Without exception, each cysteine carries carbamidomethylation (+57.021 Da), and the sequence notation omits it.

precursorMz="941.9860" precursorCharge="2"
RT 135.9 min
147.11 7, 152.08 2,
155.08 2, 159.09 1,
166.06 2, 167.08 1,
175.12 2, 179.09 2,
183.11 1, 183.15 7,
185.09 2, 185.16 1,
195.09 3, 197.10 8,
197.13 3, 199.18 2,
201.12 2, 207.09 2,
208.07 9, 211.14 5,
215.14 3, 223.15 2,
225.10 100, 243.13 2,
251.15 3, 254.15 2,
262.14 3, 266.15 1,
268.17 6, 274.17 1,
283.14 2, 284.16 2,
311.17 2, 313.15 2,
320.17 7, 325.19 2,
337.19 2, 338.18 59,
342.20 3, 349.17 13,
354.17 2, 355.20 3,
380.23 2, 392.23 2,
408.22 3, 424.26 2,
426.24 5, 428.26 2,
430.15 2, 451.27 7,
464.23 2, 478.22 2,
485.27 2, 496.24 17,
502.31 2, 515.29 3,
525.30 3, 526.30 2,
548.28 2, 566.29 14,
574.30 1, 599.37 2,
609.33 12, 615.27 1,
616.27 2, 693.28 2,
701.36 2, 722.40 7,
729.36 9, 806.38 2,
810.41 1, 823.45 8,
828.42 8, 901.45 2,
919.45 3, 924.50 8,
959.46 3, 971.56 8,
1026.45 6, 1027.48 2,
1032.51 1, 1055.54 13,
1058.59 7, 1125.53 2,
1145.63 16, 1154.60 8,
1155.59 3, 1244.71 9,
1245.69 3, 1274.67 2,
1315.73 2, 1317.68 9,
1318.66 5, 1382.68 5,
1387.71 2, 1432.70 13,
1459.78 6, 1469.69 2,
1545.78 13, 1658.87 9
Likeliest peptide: SHLLDYVMTTLLFSDK 99%
PTMs: none; Formula: C86H135N19O26S; Theoretical neutral mass: 1881.9546 Da; Matched intensity: 66%; Backbone bonds with an ion: 14 of 15; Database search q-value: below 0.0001; Source protein: Pachytene checkpoint protein 2 homolog (TRIP13, Q15645); Residues: 147-162; Measured neutral mass: 1881.957 Da
Peaks accounted for:
  147.11 y1
  197.10 a2
  197.13 TL-H2O internal
  207.09 b2-H2O
  215.14 TL internal
  223.15 HL-CO internal
  225.10 b2
  251.15 HL internal
  262.14 y2
  320.17 b3-H2O
  338.18 b3
  342.20 LLD internal
  349.17 y3
  451.27 b4
  478.22 y4-H2O
  496.24 y4
  548.28 b5-H2O
  566.29 b5
  609.33 y5
  701.36 a6
  722.40 y6
  729.36 b6
  810.41 b7-H2O
  823.45 y7
  828.42 b7
  924.50 y8
  959.46 b8
  1055.54 y9
  1154.60 y10
  1317.68 y11
  1387.71 b12
  1432.70 y12
  1545.78 y13
  1658.87 y14

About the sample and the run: Sample origin: Homo sapiens. Recorded for this sample: material: primary meningeal cells; extract: tryptic digest, total proteome. Protease for the digest: trypsin. For these measurements the instrument was Q Exactive HF.